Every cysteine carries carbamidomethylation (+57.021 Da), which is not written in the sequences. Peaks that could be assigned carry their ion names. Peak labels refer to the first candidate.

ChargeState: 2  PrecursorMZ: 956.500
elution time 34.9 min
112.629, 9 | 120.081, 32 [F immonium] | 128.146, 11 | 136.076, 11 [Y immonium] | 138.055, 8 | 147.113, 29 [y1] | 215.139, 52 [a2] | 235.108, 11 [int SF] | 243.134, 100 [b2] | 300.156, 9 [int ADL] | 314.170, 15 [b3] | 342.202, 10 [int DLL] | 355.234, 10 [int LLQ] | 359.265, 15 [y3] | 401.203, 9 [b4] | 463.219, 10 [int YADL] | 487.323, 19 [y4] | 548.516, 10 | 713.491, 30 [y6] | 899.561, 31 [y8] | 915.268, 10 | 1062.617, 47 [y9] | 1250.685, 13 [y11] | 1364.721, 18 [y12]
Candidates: {"IEASFNGMYADLLQLVK": 0.99}
Molecular formula: C87H138N20O26S; Monoisotopic mass: 1910.9812 Da; Matched intensity: 91%; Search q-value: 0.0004; Protein match: BPI fold-containing family B member 1 (BPIFB1, Q8TDL5); Taxon: Homo sapiens

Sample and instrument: The sample derives from Homo sapiens. Conditions of this sample: material: sputum. The digest was prepared with trypsin. The mass spectrometer used for acquisition was Q Exactive HF.